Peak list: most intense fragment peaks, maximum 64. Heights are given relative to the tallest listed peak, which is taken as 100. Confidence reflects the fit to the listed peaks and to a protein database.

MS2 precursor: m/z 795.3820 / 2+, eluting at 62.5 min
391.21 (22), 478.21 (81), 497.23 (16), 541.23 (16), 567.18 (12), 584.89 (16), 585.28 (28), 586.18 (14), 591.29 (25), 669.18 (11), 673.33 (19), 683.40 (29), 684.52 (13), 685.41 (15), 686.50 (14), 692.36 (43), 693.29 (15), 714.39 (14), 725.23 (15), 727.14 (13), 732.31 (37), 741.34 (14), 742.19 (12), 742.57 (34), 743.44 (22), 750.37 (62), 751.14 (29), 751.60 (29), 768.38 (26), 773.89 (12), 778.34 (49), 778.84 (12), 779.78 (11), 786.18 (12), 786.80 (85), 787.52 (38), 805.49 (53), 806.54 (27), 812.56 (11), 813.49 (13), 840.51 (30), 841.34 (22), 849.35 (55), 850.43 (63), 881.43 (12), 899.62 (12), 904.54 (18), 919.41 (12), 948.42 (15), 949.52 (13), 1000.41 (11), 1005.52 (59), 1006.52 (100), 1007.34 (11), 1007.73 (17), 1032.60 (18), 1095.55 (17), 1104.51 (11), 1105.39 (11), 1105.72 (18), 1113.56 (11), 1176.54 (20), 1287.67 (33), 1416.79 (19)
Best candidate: LGDEAVGVVSTEEER
Probability correct: 0.90
Close rivals: none
Modifications: none; Molecular formula: C65H108N18O28; Calculated mass: 1588.7580 Da; Share of listed intensity explained: 27%; Backbone bonds with an ion: 5 of 14; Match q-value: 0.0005; Species: Prymnesium parvum; Observed mass: 1588.749 Da; Residues the ladder does not order: L1-A5, S10-R15
Assignments: 585.28 b6, 586.18 b6+i, 732.31 y6-H2O, 741.34 b8, 750.37 y6, 786.80 precursor-H2O^2, 840.51 b9, 849.35 y7, 948.42 y8, 1005.52 y9, 1104.51 y10, 1287.67 y12-NH3

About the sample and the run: The origin of the sample is Prymnesium parvum. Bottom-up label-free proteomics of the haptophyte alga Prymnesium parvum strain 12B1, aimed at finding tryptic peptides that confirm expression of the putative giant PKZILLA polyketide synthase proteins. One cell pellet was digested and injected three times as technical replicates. Conditions of this sample: strain: 12B1; material: lyophilized cell pellet; extract: tryptic peptides (urea/SDS lysate). The protein sample was treated with trypsin for digestion. Fragmentation was carried out by CID, with Orbitrap Fusion as the instrument. Expect fragment mass errors of up to 0.5 m/z.